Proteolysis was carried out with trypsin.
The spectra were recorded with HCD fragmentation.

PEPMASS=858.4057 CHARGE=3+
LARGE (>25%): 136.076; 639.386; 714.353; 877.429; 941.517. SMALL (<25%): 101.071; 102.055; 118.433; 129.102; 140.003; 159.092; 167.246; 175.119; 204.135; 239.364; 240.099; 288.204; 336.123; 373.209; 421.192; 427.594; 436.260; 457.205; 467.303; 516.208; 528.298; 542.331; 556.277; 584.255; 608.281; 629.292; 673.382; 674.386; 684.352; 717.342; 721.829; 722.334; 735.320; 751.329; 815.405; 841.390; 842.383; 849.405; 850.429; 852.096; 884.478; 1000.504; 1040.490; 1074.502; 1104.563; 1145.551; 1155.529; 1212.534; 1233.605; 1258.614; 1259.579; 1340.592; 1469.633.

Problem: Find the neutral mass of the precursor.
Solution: (m/z − 1.00728) × 3 = 2572.195 Da.

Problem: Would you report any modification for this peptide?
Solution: Yes, this peptide has deamidation on N10.

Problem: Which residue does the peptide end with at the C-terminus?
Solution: Lysine, i.e. K.

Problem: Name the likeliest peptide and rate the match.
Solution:
1. REGNVSAYYN[+0.9840]GQEYGSSAPPQLGK (firm)

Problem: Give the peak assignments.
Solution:
  204.135 y2
  542.331 y5
  639.386 y6
  884.478 y9
  941.517 y10
  1104.563 y11
  1233.605 y12
  556.277 b5
  714.353 b7
  877.429 b8
  1040.490 b9
  1155.529 b10
  1212.534 b11
  1340.592 b12
  1469.633 b13
  735.320 b13++
  129.102 y1-H2O
  336.123 int(YN[+0.9840]G)
  436.260 int(PPQL)
  101.071 immonium Q
  102.055 immonium E
  136.076 immonium Y